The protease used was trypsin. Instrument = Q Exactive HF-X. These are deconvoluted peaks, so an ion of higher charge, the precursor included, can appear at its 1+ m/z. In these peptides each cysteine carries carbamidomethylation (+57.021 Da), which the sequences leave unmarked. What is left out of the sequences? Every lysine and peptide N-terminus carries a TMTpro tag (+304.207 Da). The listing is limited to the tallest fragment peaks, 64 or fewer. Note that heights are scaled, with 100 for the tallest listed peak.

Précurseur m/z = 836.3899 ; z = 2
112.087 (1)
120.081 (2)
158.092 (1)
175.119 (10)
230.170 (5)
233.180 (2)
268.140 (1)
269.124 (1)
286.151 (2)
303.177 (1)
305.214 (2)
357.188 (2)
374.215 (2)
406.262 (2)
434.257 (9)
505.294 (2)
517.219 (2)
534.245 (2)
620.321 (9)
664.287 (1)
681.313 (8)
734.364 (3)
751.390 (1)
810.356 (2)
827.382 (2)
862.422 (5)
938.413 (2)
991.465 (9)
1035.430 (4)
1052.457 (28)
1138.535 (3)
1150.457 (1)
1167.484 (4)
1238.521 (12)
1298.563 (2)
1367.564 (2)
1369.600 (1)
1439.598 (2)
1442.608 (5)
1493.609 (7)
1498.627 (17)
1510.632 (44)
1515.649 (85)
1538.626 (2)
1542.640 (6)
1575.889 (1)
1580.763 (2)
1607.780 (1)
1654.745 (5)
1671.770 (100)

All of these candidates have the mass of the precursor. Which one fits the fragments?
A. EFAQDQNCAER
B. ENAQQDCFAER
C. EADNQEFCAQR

Candidate C. Count the b and y ions that match: 3 for A, 3 for B and 19 for C.

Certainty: confident, 99%
Annotation:
imm(R-NH3)	112.087
imm(F)	120.081
y(1)-NH3	158.092
y(1)	175.119
y(2)-NH3	286.151
y(2)	303.177
cleaved tag	305.214
y(3)-NH3	357.188
y(3)	374.215
a(1)	406.262
b(1)	434.257
b(2)	505.294
y(4)-NH3	517.219
y(4)	534.245
b(3)	620.321
y(5)-NH3	664.287
y(5)	681.313
b(4)	734.364
y(6)	810.356
precursor-H2O^2+	827.382
b(5)	862.422
y(7)	938.413
b(6)	991.465
y(8)-NH3	1035.430
y(8)	1052.457
b(7)	1138.535
y(9)-NH3	1150.457
y(9)	1167.484
y(10)	1238.521
b(8)	1298.563
b(9)	1369.600
precursor	1671.770